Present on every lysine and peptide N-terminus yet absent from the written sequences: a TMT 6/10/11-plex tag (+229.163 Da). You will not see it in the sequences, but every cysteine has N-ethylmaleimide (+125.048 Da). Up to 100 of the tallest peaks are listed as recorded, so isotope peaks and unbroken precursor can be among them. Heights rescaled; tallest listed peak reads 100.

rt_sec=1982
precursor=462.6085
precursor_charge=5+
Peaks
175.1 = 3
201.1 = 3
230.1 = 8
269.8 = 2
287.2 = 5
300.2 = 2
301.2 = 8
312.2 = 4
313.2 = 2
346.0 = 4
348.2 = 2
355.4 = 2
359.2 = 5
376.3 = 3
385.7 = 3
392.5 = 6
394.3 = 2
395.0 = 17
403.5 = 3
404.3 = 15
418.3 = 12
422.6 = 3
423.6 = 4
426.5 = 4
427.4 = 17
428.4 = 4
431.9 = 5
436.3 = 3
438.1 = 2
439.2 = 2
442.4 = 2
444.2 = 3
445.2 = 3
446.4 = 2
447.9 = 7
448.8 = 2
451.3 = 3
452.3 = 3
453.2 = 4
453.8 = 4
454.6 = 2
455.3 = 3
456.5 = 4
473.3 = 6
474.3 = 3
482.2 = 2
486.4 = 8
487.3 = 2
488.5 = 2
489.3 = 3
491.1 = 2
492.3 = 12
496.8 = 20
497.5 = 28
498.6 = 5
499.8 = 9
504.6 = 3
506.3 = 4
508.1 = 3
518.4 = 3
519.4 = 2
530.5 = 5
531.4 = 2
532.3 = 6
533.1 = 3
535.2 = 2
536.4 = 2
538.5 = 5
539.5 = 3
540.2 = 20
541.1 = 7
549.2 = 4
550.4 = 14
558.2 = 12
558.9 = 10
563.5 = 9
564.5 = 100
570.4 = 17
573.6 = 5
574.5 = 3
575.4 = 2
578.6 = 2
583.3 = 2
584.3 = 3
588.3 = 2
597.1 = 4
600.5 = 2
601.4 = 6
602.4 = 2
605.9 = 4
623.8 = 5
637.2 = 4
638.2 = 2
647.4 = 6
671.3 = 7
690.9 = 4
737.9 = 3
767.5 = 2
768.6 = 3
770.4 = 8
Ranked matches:
  AYHPHCFTCVMCHR, confident, 99%
Modified residues: only the fixed ones
Molecular formula: C99[13C]4H146N27[15N]O25S4
Error: +2.6 ppm
Matched intensity: 38%
Protein: Lipoma-preferred partner homolog (Lpp, Q8BFW7)
Protein's organism: Mus musculus
Precursor neutral mass: 2308.006 Da
Residues whose order the peaks leave open: A1-H3, P4-H5, C6-F7
Peak identities:
- 564.5: y11-H2O+++
- 540.2: y3
- 570.4: y11+++
- 404.3: b7+++
- 550.4: y7++
- 418.3: b5++
- 492.3: y9+++
- 499.8: y6++
- 770.4: y5
- 541.1: y3 isotope
- 671.3: y4
- 601.4: b3
- 312.2: y2
- 175.1: y1
- 602.4: b3 isotope

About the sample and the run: The sample was prepared from Mus musculus. Protease: trypsin. The fragmentation method was CID, and the measurements were made on LTQ Orbitrap Velos. Low-resolution MS/MS; allow 0.5 m/z on fragment masses.